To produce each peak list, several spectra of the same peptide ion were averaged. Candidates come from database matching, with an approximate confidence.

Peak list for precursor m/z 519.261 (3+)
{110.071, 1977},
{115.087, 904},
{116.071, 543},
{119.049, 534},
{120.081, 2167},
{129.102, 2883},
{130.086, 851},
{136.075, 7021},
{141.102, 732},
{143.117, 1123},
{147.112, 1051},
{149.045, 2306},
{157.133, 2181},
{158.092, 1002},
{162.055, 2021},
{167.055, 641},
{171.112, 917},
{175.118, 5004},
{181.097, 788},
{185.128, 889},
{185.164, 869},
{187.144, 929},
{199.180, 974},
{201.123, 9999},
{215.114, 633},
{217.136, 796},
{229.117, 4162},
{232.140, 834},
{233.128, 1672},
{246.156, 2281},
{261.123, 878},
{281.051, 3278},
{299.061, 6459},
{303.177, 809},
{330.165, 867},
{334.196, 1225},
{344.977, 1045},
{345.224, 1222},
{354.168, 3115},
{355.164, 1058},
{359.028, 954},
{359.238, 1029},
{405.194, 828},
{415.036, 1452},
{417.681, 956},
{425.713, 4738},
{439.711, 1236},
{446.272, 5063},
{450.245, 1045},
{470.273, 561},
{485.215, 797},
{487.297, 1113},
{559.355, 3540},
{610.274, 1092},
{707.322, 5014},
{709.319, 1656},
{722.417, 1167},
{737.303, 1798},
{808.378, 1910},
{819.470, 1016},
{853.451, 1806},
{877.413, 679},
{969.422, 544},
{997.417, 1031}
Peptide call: YC[Carbamidomethyl]RQEPYITLGR
Conf.: confident, 99%
Modified residues: carbamidomethylation on C2; Elemental formula: C68H106N20O20S; Calculated monoisotopic mass: 1554.7613 Da; Matched intensity: 27%; Organism: Escherichia coli; Stretches of unproven order: Y1-E5
Fragment matches: 175.118 = y1, 232.140 = y2, 345.224 = y3, 446.272 = y4, 559.355 = y5, 722.417 = y6, 819.470 = y7, 737.303 = b5, 417.681 = b6^2, 997.417 = b7, 158.092 = y1-NH3, 215.114 = y2-NH3, 969.422 = a7, 355.164 = int(QEP), 136.075 = imm. Y

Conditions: The sample is from Escherichia coli. Precursors were fragmented using HCD.